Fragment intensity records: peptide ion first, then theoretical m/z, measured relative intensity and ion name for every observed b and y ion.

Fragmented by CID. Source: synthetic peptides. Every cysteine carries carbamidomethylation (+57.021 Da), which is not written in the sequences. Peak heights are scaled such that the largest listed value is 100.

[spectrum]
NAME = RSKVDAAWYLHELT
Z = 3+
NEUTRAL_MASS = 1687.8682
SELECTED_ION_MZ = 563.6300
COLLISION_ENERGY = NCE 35
peak_mz, Intensity %, annotation
233.150, 2, y2
293.669, 7, b5^2+
306.671, 2, y5^2+
329.188, 5, b6^2+
364.706, 9, b7^2+
457.746, 16, b8^2+
471.304, 5, b4
481.243, 5, y7^2+
499.251, 7, y4
539.277, 9, b9^2+
586.331, 7, b5
595.819, 5, b10^2+
612.335, 9, y5
657.368, 7, b6
664.349, 30, b11^2+
728.405, 43, b7
775.398, 16, y6
785.412, 100, b13^2+
961.478, 11, y7
1103.552, 2, y9

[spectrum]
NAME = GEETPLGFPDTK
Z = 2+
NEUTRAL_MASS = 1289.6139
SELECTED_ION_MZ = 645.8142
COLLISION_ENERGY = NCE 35
peak_mz, Intensity %, annotation
187.071, 7, b2
248.160, 1, y2
316.114, 9, b3
389.211, 2, y7^2+
417.162, 52, b4
437.737, 6, y8^2+
460.240, 27, y4
488.261, 5, y9^2+
514.214, 3, b5
552.782, 11, y10^2+
607.309, 9, y5
617.304, 2, y11^2+
627.298, 93, b6
664.330, 12, y6
684.320, 11, b7
777.414, 4, y7
831.388, 86, b8
874.467, 100, y8
928.441, 3, b9
975.515, 17, y9
1043.468, 2, b10
1104.557, 6, y10
1144.516, 3, b11

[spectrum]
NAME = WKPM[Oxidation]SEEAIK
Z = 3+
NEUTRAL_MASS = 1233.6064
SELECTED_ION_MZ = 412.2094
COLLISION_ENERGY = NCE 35
peak_mz, Intensity %, annotation
130.602, 3, y2^2+
147.113, 3, y1
158.094, 8, b2^2+
315.182, 3, b2
331.234, 5, y3
388.176, 2, b6^2+
460.277, 25, y4
524.771, 100, y9^2+
544.758, 2, b9^2+
589.319, 3, y5
676.351, 5, y6

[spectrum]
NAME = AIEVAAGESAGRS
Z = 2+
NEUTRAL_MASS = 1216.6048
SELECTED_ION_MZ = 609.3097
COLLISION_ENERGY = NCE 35
peak_mz, Intensity %, annotation
185.128, 1, b2
262.151, 2, y2
314.171, 3, b3
319.172, 7, y3
332.156, 1, y7^2+
390.210, 7, y4
413.239, 4, b4
477.242, 10, y5
484.277, 10, b5
517.249, 6, y11^2+
555.314, 23, b6
556.788, 100, b12^2+
663.306, 18, y7
734.343, 12, y8
741.378, 7, b8
805.380, 9, y9
828.410, 7, b9
899.447, 4, b10
904.448, 4, y10
956.468, 5, b11
1033.491, 2, y11

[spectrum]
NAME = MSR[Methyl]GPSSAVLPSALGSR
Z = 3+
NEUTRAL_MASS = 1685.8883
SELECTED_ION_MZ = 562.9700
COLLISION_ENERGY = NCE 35
peak_mz, Intensity %, annotation
319.172, 8, y3
344.193, 37, y7^2+
394.690, 3, b8^2+
400.735, 17, y8^2+
432.257, 6, y4
444.224, 22, b9^2+
450.269, 1, y9^2+
485.788, 1, y10^2+
500.766, 100, b10^2+
503.294, 4, y5
529.304, 7, y11^2+
543.271, 1, b5
549.292, 5, b11^2+
572.820, 1, y12^2+
590.326, 4, y6
592.808, 3, b12^2+
621.346, 2, y13^2+
628.327, 6, b13^2+
630.303, 1, b6
684.869, 15, b14^2+
687.378, 94, y7
713.380, 4, b15^2+
734.915, 1, y15^2+
756.896, 2, b16^2+
788.372, 2, b8
800.462, 10, y8
887.440, 12, b9
899.531, 2, y9
1000.524, 15, b10

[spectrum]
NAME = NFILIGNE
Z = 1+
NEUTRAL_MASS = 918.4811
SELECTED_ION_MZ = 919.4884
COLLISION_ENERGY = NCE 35
peak_mz, Intensity %, annotation
375.203, 48, b3
432.209, 32, y4
488.287, 60, b4
545.293, 31, y5
601.371, 100, b5
658.377, 20, y6
772.435, 83, b7
805.445, 22, y7

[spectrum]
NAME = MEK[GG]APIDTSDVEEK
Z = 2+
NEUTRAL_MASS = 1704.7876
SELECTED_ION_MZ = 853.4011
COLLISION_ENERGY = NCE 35
peak_mz, Intensity %, annotation
276.155, 1, y2
405.198, 2, y3
503.228, 20, b3
504.266, 6, y4
574.265, 38, b4
619.293, 2, y5
706.325, 3, y6
723.360, 22, y12^2+
780.348, 1, b13^2+
784.402, 7, b6
787.881, 2, y13^2+
807.373, 10, y7
899.429, 5, b7
922.400, 11, y8
1000.477, 2, b8
1035.484, 2, y9
1132.537, 100, y10
1202.536, 3, b10
1203.574, 33, y11
1301.604, 3, b11
1430.647, 3, b12
1445.712, 1, y12
1559.689, 1, b13

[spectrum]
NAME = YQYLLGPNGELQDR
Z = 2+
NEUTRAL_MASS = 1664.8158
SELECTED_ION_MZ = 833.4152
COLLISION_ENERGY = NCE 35
peak_mz, Intensity %, annotation
292.129, 11, b2
418.204, 3, y3
455.193, 14, b3
493.239, 1, y9^2+
531.289, 7, y4
549.781, 4, y10^2+
568.277, 14, b4
606.323, 2, y11^2+
660.331, 2, y5
681.361, 26, b5
687.854, 18, y12^2+
717.353, 7, y6
738.382, 15, b6
751.884, 4, y13^2+
928.448, 35, y8
949.478, 3, b8
985.470, 100, y9
1006.499, 1, b9
1098.554, 31, y10
1135.542, 3, b10
1211.638, 15, y11
1248.626, 1, b11
1374.701, 11, y12
1376.684, 2, b12
1491.711, 4, b13

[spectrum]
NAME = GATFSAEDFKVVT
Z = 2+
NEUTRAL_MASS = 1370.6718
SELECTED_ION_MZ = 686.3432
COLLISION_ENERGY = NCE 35
peak_mz, Intensity %, annotation
219.134, 4, y2
318.202, 2, y3
446.297, 5, y4
464.214, 1, b5
498.256, 1, y9^2+
527.746, 4, b10^2+
535.251, 2, b6
571.790, 2, y10^2+
577.280, 52, b11^2+
593.366, 3, y5
622.314, 2, y11^2+
626.814, 100, b12^2+
657.832, 2, y12^2+
664.294, 5, b7
708.393, 3, y6
779.321, 2, b8
837.435, 4, y7
908.472, 5, y8
926.389, 6, b9
995.504, 3, y9
1054.484, 12, b10
1153.552, 57, b11
1252.621, 7, b12

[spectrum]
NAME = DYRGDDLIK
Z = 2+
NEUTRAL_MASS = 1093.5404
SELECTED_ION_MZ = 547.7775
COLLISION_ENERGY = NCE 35
peak_mz, Intensity %, annotation
260.197, 2, y2
373.281, 10, y3
488.308, 8, y4
490.264, 100, y8^2+
492.220, 3, b4
607.247, 11, b5
660.356, 2, y6
722.274, 17, b6
835.358, 15, b7
948.442, 20, b8

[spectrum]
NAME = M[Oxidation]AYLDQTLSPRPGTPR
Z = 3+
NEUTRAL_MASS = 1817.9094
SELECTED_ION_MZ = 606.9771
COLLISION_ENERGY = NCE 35
peak_mz, Intensity %, annotation
187.113, 1, y3^2+
219.080, 10, b2
272.172, 2, y2
382.143, 22, b3
390.727, 12, y7^2+
434.243, 35, y8^2+
490.785, 8, y9^2+
495.227, 8, b4
527.294, 5, y5
541.309, 12, y10^2+
646.819, 2, b11^2+
662.852, 50, y12^2+
695.345, 4, b12^2+
719.394, 95, y13^2+
738.313, 3, b6
774.380, 4, b14^2+
780.448, 21, y7
800.926, 100, y14^2+
822.906, 3, b15^2+
836.444, 13, y15^2+
839.360, 2, b7
867.480, 2, y8
952.444, 5, b8
1039.476, 3, b9

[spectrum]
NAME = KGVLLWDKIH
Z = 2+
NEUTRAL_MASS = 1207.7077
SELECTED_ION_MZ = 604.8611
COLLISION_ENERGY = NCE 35
peak_mz, Intensity %, annotation
269.161, 13, y2
285.192, 6, b3
397.256, 23, y3
398.276, 21, b4
406.227, 2, y6^2+
462.769, 2, y7^2+
470.784, 2, b8^2+
511.360, 32, b5
512.283, 27, y4
527.326, 7, b9^2+
540.814, 37, y9^2+
697.440, 12, b6
698.362, 53, y5
811.446, 37, y6
812.466, 56, b7
924.530, 18, y7
940.561, 26, b8
1023.599, 4, y8
1053.646, 100, b9
1080.620, 17, y9

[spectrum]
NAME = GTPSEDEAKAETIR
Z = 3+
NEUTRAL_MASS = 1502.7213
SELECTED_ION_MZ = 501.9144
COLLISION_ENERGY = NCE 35
peak_mz, Intensity %, annotation
159.076, 3, b2
394.735, 7, y7^2+
459.256, 2, y8^2+
589.330, 2, y5
624.807, 3, y11^2+
673.333, 100, y12^2+

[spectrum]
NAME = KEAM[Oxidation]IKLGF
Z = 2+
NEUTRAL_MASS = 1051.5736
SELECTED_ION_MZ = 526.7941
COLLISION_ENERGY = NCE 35
peak_mz, Intensity %, annotation
166.086, 18, y1
223.108, 37, y2
258.145, 13, b2
329.182, 8, b3
336.192, 22, y3
359.202, 3, b6^2+
362.707, 2, y6^2+
398.225, 33, y7^2+
415.744, 70, b7^2+
444.255, 62, b8^2+
462.747, 3, y8^2+
464.287, 52, y4
476.217, 13, b4
577.371, 28, y5
589.301, 42, b5
717.396, 73, b6
724.406, 18, y6
795.443, 100, y7
830.480, 23, b7
887.502, 5, b8
924.486, 87, y8